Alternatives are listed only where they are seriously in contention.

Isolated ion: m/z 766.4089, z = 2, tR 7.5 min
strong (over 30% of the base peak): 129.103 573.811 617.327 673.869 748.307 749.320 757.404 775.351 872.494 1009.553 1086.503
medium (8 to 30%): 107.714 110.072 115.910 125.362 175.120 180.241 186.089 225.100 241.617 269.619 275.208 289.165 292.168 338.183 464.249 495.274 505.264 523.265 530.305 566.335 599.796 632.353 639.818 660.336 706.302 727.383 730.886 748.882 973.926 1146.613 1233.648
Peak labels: 175.12 y1 +R, 530.31 y5, 872.49 y8 +DKV, 1009.55 y9 +H, 1146.61 y10 +H, 573.81 y10++, 1233.65 y11 +S, 617.33 y11++, 673.87 y12++ +L, 730.89 y13++ +N, 186.09 b2 +AN, 523.27 b5 +LSH, 775.35 b7 +HD, 757.40 prec-H2O++, 225.10 SH internal, 338.18 LSH internal, 110.07 imm(H)
Shortlist:
1. ANLSHHDKVANGIR (prob. 99%)
PTMs: none; Molecular formula: C64H106N24O20; Taxon: Methanococcus maripaludis; Neutral mass: 1530.803 Da; Residues whose order the peaks leave open: K8-V9, A10-I13

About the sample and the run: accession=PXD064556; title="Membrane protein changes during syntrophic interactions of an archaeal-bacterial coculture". Species listed for the study: Nitratidesulfovibrio vulgaris str. Hildenborough and Methanococcus maripaludis S2. Peptides were produced with trypsin as the protease. Peptides were fragmented with HCD and the spectra were recorded on Orbitrap Exploris 480.